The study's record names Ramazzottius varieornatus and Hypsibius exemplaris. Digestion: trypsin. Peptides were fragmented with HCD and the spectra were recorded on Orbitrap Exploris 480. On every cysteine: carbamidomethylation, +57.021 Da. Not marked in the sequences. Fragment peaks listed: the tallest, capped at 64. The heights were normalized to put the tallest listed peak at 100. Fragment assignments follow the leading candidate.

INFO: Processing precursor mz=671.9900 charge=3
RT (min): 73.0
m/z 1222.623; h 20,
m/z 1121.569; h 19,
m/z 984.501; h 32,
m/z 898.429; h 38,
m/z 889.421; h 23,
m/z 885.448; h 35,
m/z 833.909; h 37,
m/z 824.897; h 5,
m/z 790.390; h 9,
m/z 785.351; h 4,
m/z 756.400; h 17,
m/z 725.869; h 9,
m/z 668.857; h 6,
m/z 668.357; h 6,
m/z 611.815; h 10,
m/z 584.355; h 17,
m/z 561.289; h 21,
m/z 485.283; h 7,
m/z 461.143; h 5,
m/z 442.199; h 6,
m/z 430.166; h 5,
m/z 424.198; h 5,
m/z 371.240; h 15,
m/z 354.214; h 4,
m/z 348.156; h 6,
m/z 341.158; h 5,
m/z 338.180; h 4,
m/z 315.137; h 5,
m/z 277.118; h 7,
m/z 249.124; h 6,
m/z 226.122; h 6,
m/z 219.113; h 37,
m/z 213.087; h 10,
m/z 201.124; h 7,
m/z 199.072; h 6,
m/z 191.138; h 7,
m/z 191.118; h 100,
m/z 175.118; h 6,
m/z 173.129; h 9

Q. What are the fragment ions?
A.
175.118,y1
371.240,y3
485.283,y4
584.355,y5
756.400,y7
885.448,y8
984.501,y9
1121.569,y10
561.289,y10++
1222.623,y11
611.815,y11++
668.357,y12++
725.869,y13++
790.390,y14++
833.909,y15++
898.429,y16++
219.113,b2
348.156,b3
354.214,y3-NH3
824.897,y15-H2O++
889.421,y16-H2O++
191.118,a2
249.124,int(FE-CO)
277.118,int(FE)
338.180,int(THV)
668.857,y12++ isotope

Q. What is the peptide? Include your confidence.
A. AFESEDITHVEGDVNPVR (prob. 99%)

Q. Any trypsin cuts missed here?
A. None present.